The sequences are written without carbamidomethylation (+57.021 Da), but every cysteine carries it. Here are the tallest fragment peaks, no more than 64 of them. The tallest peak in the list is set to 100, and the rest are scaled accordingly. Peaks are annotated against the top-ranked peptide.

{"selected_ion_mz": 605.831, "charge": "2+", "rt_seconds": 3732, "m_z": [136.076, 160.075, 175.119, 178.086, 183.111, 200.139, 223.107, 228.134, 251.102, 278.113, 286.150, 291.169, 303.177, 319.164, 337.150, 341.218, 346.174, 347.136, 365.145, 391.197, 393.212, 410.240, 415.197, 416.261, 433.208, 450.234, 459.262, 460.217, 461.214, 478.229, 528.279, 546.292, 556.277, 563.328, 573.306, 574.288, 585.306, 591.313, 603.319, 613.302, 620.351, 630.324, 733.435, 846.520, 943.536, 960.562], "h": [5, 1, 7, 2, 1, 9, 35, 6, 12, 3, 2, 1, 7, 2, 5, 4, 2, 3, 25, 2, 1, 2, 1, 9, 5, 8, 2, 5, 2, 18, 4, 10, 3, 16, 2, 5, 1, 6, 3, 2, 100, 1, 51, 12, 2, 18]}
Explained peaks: y1 +R (175.119); y2 +Q (303.177); y3 +L (416.261); y4 +F (563.328); y5 +G (620.351); y6 +L (733.435); y7 +L (846.520); y8 +N (960.562); b2 +SY (251.102); b3 +N (365.145); b4 +L (478.229); b5 +L (591.313); y2-NH3 (286.150); y5-NH3 (603.319); y8-NH3 (943.536); b3-H2O (347.136); b4-H2O (460.217); b5-H2O (573.306); b5-NH3 (574.288); b6-H2O (630.324); a2 (223.107); a3 (337.150); a4 (450.234); int. NL-CO (200.139); int. NL (228.134); int. YN (278.113); int. NLL (341.218); int. YNL (391.197); imm(Y) (136.076)
Candidate peptides:
  SYNLLGFLQR (0.99)
Formula: C56H87N15O15 | Matched intensity: 90% | Bond coverage: 8 of 9 | Source protein: Interferon beta (IFNB1, P01574) | Location: 23-32 | Neutral mass: 1209.647 Da

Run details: The sample was taken from Homo sapiens. Ion dissociation was performed by HCD.